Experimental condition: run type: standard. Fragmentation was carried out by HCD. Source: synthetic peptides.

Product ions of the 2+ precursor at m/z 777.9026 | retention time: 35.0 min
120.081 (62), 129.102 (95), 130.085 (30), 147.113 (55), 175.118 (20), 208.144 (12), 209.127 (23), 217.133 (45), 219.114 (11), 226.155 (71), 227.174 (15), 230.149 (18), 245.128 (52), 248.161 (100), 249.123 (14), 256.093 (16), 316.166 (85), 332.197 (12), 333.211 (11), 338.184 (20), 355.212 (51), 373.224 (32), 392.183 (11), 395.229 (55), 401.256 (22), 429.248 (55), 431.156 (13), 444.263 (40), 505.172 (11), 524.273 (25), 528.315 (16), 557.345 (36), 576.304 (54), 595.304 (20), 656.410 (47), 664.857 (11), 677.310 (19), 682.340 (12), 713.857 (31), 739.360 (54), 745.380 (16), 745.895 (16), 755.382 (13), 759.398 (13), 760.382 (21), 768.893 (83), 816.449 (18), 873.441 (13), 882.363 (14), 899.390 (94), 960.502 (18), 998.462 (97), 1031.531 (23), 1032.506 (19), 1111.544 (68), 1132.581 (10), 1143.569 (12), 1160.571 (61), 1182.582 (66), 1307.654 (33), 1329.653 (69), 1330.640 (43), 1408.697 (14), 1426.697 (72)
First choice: KPFALVC[Carbamidomethyl]GSAEFTK [firm, 99%]
Mass error: -0.4 ppm | Share of listed intensity explained: 84% | Order not fixed by the main ion series: none
Labelled peaks: 120.081 (immonium F), 129.102 (y1-H2O), 130.085 (y1-NH3), 147.113 (y1), 208.144 (b2-H2O), 209.127 (b2-NH3), 217.133 (internal-PF-CO), 219.114 (internal-FA), 226.155 (b2), 230.149 (y2-H2O), 245.128 (internal-PF), 248.161 (y2), 249.123 (internal-FT), 316.166 (internal-PFA), 332.197 (internal-FAL), 355.212 (b3-H2O), 373.224 (b3), 395.229 (y3), 429.248 (internal-PFAL), 444.263 (b4), 524.273 (y4), 528.315 (internal-PFALV), 557.345 (b5), 595.304 (y5), 656.410 (b6), 682.340 (y6), 713.857 (y13^2), 739.360 (y7), 768.893 (parent-H2O^2), 816.449 (b7), 882.363 (y8-NH3), 899.390 (y8), 960.502 (b9), 998.462 (y9), 1031.531 (b10), 1111.544 (y10), 1132.581 (a11), 1143.569 (b11-NH3), 1160.571 (b11), 1182.582 (y11), 1307.654 (b12), 1329.653 (y12), 1408.697 (b13), 1426.697 (y13)